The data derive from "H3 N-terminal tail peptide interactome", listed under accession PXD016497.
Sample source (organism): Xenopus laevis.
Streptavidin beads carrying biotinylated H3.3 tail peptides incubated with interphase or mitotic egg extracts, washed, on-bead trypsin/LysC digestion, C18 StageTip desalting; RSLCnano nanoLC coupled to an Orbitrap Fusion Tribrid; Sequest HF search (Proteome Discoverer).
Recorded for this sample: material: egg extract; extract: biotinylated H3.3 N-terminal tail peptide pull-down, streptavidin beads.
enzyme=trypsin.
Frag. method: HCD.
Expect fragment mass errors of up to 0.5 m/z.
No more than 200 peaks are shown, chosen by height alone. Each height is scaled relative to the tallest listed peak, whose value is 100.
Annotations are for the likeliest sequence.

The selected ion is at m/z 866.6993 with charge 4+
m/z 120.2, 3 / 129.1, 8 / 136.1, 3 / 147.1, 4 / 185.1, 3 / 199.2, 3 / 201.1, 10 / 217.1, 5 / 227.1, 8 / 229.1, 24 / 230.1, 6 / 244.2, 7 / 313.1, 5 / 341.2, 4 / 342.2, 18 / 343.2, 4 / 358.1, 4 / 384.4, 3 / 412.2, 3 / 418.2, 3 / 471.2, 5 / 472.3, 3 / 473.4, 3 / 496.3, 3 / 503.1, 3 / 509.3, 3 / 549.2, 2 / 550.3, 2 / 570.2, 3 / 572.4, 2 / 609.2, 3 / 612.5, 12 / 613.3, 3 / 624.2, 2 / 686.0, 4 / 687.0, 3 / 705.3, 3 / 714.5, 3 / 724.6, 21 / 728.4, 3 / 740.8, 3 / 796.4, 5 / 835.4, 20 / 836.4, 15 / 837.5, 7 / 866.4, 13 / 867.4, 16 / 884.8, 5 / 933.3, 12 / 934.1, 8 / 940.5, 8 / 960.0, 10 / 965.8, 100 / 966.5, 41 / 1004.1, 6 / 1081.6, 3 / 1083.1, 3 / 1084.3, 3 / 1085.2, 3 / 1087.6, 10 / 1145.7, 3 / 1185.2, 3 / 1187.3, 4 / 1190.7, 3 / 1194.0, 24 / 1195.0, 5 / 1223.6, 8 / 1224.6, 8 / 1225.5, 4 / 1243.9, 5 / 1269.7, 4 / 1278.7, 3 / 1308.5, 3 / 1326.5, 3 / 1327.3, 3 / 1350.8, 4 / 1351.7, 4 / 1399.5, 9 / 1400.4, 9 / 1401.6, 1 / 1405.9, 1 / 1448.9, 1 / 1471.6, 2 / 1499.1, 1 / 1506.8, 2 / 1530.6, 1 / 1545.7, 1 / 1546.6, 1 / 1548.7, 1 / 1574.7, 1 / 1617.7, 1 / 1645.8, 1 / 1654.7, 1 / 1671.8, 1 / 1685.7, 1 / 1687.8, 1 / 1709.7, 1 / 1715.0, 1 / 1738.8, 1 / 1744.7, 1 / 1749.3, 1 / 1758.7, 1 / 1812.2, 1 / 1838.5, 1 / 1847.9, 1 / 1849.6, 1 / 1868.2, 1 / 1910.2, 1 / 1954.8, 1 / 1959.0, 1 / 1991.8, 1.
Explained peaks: 147.1 (y(1)); 244.2 (y(2)); 358.1 (y(3)); 471.2 (y(4)); 728.4 (y(6)); 940.5 (y(8)); 1223.6 (y(11)); 612.5 (y(11) 2+); 686.0 (y(12) 2+); 1471.6 (y(13)); 1194.0 (y(21) 2+); 1278.7 (y(23) 2+); 1350.8 (y(25) 2+); 1399.5 (y(26) 2+); 965.8 (y(27) 3+); 229.1 (b(2)); 342.2 (b(3)); 570.2 (b(5)); 129.1 (y(1)-H2O); 227.1 (y(2)-NH3); 341.2 (y(3)-NH3); 1269.7 (y(23)-H2O 2+); 201.1 (a(2)); 933.3 (b(18) 2+ or y(26) 3+); 1224.6 (y(11) isotope)
Rank 1: VEILDPPSGAVPGDRITFQTFPGEPDKELNPK (99%)
Modified residues: none | Molecular formula: C156H243N39O50 | Bond coverage: 16 of 31 | Residues the ladder does not order: V1-E2, L4-D5, S8-G9, A10-V11, P12-Q19, P22-E24, P25-D26, K27-E28